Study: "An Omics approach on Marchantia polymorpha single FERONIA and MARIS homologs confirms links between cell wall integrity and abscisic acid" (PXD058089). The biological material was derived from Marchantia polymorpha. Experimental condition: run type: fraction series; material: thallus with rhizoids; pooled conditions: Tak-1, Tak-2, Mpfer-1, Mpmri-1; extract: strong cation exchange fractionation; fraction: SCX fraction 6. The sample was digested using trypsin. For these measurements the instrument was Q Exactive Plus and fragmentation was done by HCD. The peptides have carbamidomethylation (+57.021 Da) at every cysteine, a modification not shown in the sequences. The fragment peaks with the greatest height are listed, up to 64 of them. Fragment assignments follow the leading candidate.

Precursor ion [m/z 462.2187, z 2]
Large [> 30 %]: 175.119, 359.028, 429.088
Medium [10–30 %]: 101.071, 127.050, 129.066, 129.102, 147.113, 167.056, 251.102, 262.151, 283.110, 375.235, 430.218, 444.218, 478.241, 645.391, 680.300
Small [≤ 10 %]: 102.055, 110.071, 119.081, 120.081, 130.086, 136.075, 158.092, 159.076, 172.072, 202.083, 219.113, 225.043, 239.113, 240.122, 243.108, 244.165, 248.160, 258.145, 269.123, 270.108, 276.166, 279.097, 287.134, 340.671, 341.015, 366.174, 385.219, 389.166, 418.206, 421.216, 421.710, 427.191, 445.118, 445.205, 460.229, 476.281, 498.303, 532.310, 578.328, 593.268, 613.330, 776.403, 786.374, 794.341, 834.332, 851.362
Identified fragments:
147.113	y1
248.160	y2
385.219	y3
498.303	y4
613.330	y5
389.166	b6²⁺
129.102	y1-H2O
130.086	y1-NH3
283.110	a2
430.218	p-CH4SO²⁺
110.071	imm(H)
136.075	imm(Y)
Ranked matches:
1) M(+15.99)YDIHTK: 0.90
PTMs: oxidation on M1; Calculated mass: 922.4219 Da; Backbone bonds with an ion: 5 of 6; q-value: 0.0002; Protein match: Large ribosomal subunit protein uL23 N-terminal domain-containing protein (AXG93_773s1900, A0A176WA95); Measured neutral mass: 922.423 Da